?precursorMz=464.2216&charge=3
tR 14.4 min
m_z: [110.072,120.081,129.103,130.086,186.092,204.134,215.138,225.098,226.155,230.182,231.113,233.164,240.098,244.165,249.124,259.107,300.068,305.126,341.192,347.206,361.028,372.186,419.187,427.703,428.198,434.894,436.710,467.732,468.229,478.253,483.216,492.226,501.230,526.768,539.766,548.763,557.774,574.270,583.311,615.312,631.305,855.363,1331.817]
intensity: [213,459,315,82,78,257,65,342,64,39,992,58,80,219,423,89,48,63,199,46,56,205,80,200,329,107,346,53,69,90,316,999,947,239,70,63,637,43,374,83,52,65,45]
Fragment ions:
110.072 Imm-H
120.081 Imm-F
129.103 y1-H2O
130.086 y1-NH3
204.134 y2
231.113 y4-NH3++
249.124 a2
259.107 b2-H2O
341.192 y3
372.186 b3-H2O
427.703 y7-H2O++
428.198 y7-NH3++
436.710 y7++
478.253 y4
492.226 y8-H2O++
501.230 y8++
548.763 y9-H2O++
557.774 y9++
615.312 y5
631.305 y10++
Proposed peptide: EFIEQEHHHGK
Estimated probability: 0.99
Alternatives: none close
PTMs: none
Chemical formula: C61H87N19O19
Error: +0.3 ppm
Explained intensity: 73%
From protein: Uncharacterized protein (PSYICH_LOCUS10826, A0A9P0CZT8)
Protein positions: 191-201
Protein's organism: Psylliodes chrysocephalus
Precursor neutral mass: 1389.643 Da
Order not fixed by the main ion series: Q5-E6, G10-K11

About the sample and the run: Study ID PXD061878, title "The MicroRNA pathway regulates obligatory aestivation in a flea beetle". The biological material was derived from Psylliodes chrysocephalus. Conditions of this sample: material: whole body, adult females (pool of 4). The protease used was trypsin. Run on Q Exactive, fragmented with HCD.